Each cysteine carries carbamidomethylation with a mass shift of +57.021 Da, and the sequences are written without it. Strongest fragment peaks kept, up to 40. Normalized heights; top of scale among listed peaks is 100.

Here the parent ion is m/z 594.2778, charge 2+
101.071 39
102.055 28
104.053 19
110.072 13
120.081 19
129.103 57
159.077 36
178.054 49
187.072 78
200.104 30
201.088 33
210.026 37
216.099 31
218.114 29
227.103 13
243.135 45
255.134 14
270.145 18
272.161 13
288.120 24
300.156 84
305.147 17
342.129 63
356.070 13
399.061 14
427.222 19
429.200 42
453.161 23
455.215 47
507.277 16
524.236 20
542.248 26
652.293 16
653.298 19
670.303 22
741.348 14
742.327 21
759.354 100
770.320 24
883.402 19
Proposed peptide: DALEPEDLSQA (99%)
Backbone bonds with an ion: 6 of 10 | Source protein: Somatostatin (SST, P61278) | Residues: 66-76 | Neutral mass: 1186.541 Da
Ions assigned: 101.071 -> imm. Q, 102.055 -> imm. E, 159.077 -> a2, 187.072 -> b2, 200.104 -> y2-H2O, 201.088 -> y2-NH3, 216.099 -> internal-SQ, 218.114 -> y2, 227.103 -> internal-EP, 243.135 -> internal-LE, 272.161 -> a3, 288.120 -> y3-NH3, 300.156 -> b3, 305.147 -> y3, 342.129 -> internal-PED, 429.200 -> b4, 455.215 -> internal-PEDL, 542.248 -> internal-PEDLS, 670.303 -> internal-PEDLSQ, 741.348 -> y7-H2O, 742.327 -> y7-NH3, 759.354 -> y7, 770.320 -> b7, 883.402 -> b8

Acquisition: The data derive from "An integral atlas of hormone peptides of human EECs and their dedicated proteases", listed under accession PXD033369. Taxonomy: Homo sapiens. Sample conditions: genotype: wild type. Data were acquired on peptides that had not been treated with a protease. Instrument | Orbitrap Exploris 480.